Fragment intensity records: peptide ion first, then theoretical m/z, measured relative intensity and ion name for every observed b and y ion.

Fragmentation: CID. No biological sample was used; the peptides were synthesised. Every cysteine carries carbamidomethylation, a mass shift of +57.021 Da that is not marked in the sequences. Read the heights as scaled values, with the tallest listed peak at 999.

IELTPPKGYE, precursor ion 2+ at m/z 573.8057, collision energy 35
243.134 320 b2
311.124 30 y2
345.676 80 y6++
356.218 150 b3
396.200 10 y7++
452.742 50 y8++
457.266 440 b4
496.240 70 y4
500.279 20 b9++
554.318 10 b5
593.293 30 y5
690.346 999 y6
791.393 360 y7
836.488 20 b8
904.477 480 y8
999.551 70 b9

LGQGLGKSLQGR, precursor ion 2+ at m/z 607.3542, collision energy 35
175.119 10 y1
232.140 50 y2
299.171 60 b3
356.193 80 b4
360.199 100 y3
373.219 40 y7++
427.758 60 b9++
429.761 20 y8++
458.272 500 y9++
469.277 90 b5
473.283 120 y4
491.788 20 b10++
520.298 20 b11++
522.301 210 y10++
526.298 20 b6
550.812 999 y11++
560.315 639 y5
654.393 100 b7
688.410 220 y6
741.425 60 b8
745.432 999 y7
854.509 60 b9
858.516 160 y8
915.537 400 y9
982.568 60 b10
1039.589 30 b11
1043.596 10 y10
1100.617 20 y11

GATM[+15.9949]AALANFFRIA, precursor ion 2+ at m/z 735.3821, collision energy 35
359.240 90 y3
377.149 10 b4
448.186 20 b5
506.309 120 y4
519.223 40 b6
547.311 10 y10++
620.829 50 y11++
632.307 120 b7
634.316 999 b12++
653.377 80 y5
671.353 50 y12++
690.858 789 b13++
703.344 190 b8
706.871 40 y13++
767.420 130 y6
817.387 40 b9
838.457 150 y7
951.541 90 y8
964.456 70 b10
1022.578 70 y9
1093.615 30 y10
1111.524 80 b11
1267.625 110 b12

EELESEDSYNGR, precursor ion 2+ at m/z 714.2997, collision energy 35
232.140 40 y2
259.092 30 b2
346.183 140 y3
356.156 20 y6++
372.177 100 b3
464.194 20 y8++
501.219 120 b4
509.247 230 y4
528.715 50 y9++
585.257 250 y10++
588.251 140 b5
596.279 709 y5
649.778 60 y11++
832.321 100 b7
840.348 290 y7
919.353 90 b8
927.380 999 y8
1056.423 280 y9
1082.416 80 b9
1169.507 90 y10
1196.459 70 b10
1253.480 40 b11
1298.550 20 y11

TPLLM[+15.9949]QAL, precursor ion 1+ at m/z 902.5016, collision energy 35
312.192 30 b3
331.198 20 y3
425.276 60 b4
478.233 290 y4
572.311 210 b5
591.317 110 y5
700.370 420 b6
704.401 140 y6
771.407 999 b7
801.454 60 y7

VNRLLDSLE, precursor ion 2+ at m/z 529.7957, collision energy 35
214.119 10 b2
261.145 150 y2
298.698 10 b5++
348.177 120 y3
356.211 30 b6++
370.220 100 b3
399.727 150 b7++
423.240 10 y7++
456.269 649 b8++
463.203 380 y4
480.261 30 y8++
483.304 150 b4
576.288 70 y5
596.388 689 b5
689.372 110 y6
711.415 519 b6
798.447 360 b7
845.473 70 y7
911.531 999 b8
959.516 20 y8